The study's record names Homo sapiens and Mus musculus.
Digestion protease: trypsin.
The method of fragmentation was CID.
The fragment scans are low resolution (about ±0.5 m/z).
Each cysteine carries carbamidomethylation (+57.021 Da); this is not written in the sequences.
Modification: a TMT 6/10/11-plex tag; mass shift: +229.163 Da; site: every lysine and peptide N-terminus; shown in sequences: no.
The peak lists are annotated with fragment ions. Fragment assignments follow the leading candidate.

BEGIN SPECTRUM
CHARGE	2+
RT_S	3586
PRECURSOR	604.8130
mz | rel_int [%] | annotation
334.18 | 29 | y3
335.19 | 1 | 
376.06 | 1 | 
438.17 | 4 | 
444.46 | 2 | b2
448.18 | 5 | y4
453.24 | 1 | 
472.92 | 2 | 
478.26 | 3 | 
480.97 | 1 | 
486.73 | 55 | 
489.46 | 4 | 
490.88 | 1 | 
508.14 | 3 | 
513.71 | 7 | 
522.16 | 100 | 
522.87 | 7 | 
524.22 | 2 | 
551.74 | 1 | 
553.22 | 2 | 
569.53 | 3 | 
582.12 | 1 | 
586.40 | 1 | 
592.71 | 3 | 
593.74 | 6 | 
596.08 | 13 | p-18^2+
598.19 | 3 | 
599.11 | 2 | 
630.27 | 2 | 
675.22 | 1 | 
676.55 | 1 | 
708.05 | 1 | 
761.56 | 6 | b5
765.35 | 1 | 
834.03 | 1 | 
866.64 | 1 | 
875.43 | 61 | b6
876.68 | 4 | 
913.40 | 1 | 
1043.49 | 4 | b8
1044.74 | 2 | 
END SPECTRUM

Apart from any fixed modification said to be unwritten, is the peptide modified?
No, none.

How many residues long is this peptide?
9 amino acid residues.

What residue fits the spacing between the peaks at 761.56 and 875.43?
The separation is 113.87, consistent with asparagine (N) at residue mass 114.04.

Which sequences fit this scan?
LTGEMNPAF (confidence 99%)

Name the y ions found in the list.
y3 and y4.

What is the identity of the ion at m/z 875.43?
The ion b6 gives the peak at m/z 875.43; it corresponds to the first 6 residues (LTGEMN), charge 1+.

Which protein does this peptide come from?
Antiviral innate immune response effector IFIT1 (Ifit1, Q64282, Mus musculus), residues 455 to 463.

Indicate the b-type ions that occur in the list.
b2, b5, b6 and b8.